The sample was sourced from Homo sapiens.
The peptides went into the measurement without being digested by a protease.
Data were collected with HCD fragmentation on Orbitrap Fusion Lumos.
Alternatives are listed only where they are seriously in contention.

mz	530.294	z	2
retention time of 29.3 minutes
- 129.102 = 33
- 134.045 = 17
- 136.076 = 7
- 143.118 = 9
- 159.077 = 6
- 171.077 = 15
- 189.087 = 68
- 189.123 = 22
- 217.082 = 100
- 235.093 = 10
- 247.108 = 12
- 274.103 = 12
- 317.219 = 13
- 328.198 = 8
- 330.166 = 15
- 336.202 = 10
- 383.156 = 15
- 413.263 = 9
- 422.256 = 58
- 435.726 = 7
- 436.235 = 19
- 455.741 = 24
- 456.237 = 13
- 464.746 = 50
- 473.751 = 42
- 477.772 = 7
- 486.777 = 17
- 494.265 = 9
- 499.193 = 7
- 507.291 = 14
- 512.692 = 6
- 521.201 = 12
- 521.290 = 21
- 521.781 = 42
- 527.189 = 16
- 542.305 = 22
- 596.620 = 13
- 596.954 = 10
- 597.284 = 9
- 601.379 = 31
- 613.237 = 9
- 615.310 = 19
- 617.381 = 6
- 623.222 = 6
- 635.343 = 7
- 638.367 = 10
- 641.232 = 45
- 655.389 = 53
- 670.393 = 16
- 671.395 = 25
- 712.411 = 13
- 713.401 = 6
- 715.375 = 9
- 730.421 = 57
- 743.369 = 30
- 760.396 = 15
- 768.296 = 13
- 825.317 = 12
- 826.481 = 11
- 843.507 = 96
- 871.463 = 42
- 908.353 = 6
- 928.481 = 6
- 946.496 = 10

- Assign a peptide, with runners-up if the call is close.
  1. SELERQKGL - 99%

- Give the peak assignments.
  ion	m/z
y2+	189.123
y3+	317.219
y5+	601.379
y6+	730.421
y7+	843.507
y7++	422.256
y8++	486.777
b2+	217.082
b3+	330.166
b5+	615.310
b6+	743.369
b7+	871.463
b7++	436.235
b8+	928.481
b8++	464.746
y6-H2O+	712.411
y6-NH3+	713.401
y7-NH3+	826.481
y8-H2O++	477.772
b8-H2O++	455.741
b8-NH3++	456.237
a2+	189.087
a6+	715.375
p-H2O++	521.290
p-NH3++	521.781
int RQK	413.263
int ERQK	542.305